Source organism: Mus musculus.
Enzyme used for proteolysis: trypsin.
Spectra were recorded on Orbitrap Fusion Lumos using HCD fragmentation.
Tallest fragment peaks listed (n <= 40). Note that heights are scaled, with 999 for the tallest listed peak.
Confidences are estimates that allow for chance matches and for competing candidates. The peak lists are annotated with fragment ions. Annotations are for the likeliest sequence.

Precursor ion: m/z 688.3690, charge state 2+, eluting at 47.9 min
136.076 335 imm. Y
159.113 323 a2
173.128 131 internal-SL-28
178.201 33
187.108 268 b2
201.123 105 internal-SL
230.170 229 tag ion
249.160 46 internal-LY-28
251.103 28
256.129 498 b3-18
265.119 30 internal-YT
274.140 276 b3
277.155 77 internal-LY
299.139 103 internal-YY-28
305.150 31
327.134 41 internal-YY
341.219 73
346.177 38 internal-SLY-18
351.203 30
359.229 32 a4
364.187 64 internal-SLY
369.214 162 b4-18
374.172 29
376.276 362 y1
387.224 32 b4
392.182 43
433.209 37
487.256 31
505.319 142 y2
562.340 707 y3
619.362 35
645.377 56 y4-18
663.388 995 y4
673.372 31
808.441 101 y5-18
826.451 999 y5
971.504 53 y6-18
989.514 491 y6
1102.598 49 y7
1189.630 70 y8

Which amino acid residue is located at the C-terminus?
Lysine, symbol K.

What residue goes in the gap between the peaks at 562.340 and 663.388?
The residue mass of threonine (T) is 101.048, which matches the gap of 101.048.

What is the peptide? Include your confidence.
- SVSLYYTGEK[+229.1629] [0.99]

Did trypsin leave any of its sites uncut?
It has none.

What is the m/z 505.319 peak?
That's y2 at m/z 505.319, in other words the last 2 residues (EK), charge 1+.

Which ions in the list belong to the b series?
b2, b3 and b4.